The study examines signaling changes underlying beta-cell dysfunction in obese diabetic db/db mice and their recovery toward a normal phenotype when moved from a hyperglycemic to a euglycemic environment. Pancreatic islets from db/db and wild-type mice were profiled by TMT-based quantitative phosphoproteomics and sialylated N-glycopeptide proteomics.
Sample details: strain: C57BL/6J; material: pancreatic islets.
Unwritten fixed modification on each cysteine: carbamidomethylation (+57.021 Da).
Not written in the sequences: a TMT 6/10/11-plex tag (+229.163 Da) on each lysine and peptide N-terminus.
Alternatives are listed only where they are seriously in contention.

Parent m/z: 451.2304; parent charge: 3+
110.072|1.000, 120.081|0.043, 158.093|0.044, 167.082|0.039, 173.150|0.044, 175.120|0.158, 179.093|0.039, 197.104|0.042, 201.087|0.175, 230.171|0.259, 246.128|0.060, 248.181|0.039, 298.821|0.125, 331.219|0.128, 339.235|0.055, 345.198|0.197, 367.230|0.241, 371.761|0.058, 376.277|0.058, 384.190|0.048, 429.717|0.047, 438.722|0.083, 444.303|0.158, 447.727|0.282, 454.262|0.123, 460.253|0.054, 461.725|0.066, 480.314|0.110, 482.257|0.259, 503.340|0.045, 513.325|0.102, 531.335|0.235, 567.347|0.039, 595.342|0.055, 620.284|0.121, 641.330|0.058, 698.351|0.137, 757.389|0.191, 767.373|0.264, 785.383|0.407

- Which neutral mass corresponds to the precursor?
  1350.669 Da, calculated as (m/z − 1.00728) × 3.

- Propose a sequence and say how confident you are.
  DHIHCLGN(deam)R (secure, 99%)

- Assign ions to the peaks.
  imm. H 110.072; y1-NH3 158.093; y1 175.120; intact tag 230.171; b1 345.198; a2 454.262; y4 460.253; b2 482.257; a3 567.347; b3 595.342; y5 620.284

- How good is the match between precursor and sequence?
  Theoretical m/z = 451.2295, thus error = +2.1 ppm.

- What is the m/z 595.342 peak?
  m/z 595.342 is due to b3, that is, the first 3 residues (DHI), charge 1+.